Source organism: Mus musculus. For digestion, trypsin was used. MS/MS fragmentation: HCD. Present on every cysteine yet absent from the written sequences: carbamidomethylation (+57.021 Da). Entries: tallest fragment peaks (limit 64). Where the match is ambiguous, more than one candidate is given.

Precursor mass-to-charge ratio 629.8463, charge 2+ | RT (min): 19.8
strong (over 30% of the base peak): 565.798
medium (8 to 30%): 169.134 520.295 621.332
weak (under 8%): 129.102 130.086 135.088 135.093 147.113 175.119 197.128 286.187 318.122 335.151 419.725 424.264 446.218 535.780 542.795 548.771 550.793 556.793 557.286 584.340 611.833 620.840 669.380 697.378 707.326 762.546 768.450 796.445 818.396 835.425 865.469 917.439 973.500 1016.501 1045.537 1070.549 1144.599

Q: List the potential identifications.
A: PVARSWVCRK
Conf.: 0.99

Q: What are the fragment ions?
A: y1-H2O = 129.10 | y1-NH3 = 130.09 | y1 = 147.11 | a2 = 169.13 | b2 = 197.13 | y2-NH3 = 286.19 | b4 = 424.26 | y3-NH3 = 446.22 | b9^2 = 556.79 | precursor-H2O^2 = 620.84 | precursor-NH3^2 = 621.33 | a6 = 669.38 | b6 = 697.38 | a7 = 768.45 | b7 = 796.45 | y6-NH3 = 818.40 | y6 = 835.43 | y8-NH3 = 1045.54 | y9-NH3 = 1144.60

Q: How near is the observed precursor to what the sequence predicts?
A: The calculated m/z is 629.8455, so the error is +1.3 ppm.